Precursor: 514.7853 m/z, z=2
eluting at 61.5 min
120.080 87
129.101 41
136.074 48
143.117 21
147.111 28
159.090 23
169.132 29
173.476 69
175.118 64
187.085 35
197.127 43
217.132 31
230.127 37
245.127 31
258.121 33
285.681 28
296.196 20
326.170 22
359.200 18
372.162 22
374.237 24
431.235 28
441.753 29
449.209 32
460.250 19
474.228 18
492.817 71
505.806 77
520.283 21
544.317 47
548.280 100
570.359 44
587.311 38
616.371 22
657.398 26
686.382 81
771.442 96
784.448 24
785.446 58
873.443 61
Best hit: AWNLLQQR
Assignment confidence: 99%
Lower-ranked matches: none in contention
Modified residues: none
Formula: C46H73N15O12
Monoisotopic mass: 1027.5563 Da
Mass error: -0.3 ppm
Explained intensity: 23%
Identified fragments: 159.090 is immonium W | 175.118 is y1 | 230.127 is a2 | 258.121 is b2 | 372.162 is b3 | 431.235 is y3 | 544.317 is y4 | 657.398 is y5 | 771.442 is y6
Probably mixed in: FPVVLDSPR (2+), giving 245.127 is b2 | 359.200 is y3 | 474.228 is y4 | 587.311 is y5 | 686.382 is y6 | 785.446 is y7

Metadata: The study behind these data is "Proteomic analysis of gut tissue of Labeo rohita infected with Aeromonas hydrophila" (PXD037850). This one is from Labeo rohita. Experimental condition: material: intestine tissue; treatment: vehicle (PBS injection); time: 48 hours post infection. The enzyme used for digestion was trypsin. The fragmentation method was HCD, and the measurements were made on Orbitrap Fusion.